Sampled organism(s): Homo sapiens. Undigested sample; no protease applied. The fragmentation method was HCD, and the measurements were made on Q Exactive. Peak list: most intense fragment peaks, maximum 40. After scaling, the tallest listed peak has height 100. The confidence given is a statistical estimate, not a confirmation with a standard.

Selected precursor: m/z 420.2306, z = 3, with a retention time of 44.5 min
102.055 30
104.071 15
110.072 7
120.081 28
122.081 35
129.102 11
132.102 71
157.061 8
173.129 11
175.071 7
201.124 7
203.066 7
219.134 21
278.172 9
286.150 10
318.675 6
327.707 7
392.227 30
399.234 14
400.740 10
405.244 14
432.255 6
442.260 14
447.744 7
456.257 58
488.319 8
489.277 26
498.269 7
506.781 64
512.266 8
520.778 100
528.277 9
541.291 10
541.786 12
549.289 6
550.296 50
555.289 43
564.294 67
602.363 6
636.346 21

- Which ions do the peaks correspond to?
  y1 (132.102) | y2 (219.134) | b2 (286.150) | b3 (399.234) | b4++ (278.172) | b5++ (327.707) | b6++ (392.227) | b7++ (456.257) | b8++ (520.778) | b9++ (564.294) | y2-H2O (201.124) | b7-NH3++ (447.744) | b8-NH3++ (512.266) | b9-H2O++ (555.289) | E immonium (102.055)

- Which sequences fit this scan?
  1. RELRVEQESL | 0.99

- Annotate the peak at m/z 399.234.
  Ion: b3. m/z: 399.234. Corresponds to the first 3 residues (REL), charge 1+.